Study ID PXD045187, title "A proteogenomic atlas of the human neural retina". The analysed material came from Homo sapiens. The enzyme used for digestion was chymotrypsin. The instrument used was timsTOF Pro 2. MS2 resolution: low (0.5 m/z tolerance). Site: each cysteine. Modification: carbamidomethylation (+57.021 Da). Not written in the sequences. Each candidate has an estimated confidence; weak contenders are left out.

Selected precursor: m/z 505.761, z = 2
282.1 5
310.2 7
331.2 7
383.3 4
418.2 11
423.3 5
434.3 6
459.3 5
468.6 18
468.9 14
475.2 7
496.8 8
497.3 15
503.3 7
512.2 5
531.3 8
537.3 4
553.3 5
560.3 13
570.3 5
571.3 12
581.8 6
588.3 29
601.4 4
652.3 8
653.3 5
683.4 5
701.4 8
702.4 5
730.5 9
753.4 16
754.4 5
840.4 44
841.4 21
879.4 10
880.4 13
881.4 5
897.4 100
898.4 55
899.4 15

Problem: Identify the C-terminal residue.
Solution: Tyrosine (Y)

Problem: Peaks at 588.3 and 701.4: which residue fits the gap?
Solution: Subtraction gives 113.1, which matches the residue mass of leucine or isoleucine (L/I) (113.1).

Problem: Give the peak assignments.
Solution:
  310.2 y2+ +KY
  423.3 y3+ +I
  537.3 y4+ +N
  652.3 y5+ +D
  753.4 y6+ +T
  840.4 y7+ +S
  897.4 y8+ +G
  588.3 b6+
  701.4 b7+ +I
  879.4 y8-H2O+
  880.4 y8-NH3+
  570.3 b6-H2O+
  571.3 b6-NH3+
  683.4 b7-H2O+
  560.3 a6+
  496.8 parent-H2O++
  754.4 y6+ isotope
  841.4 y7+ isotope
  881.4 y8-NH3+ isotope
  898.4 y8+ isotope

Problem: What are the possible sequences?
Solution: IGSTDNIKY 99%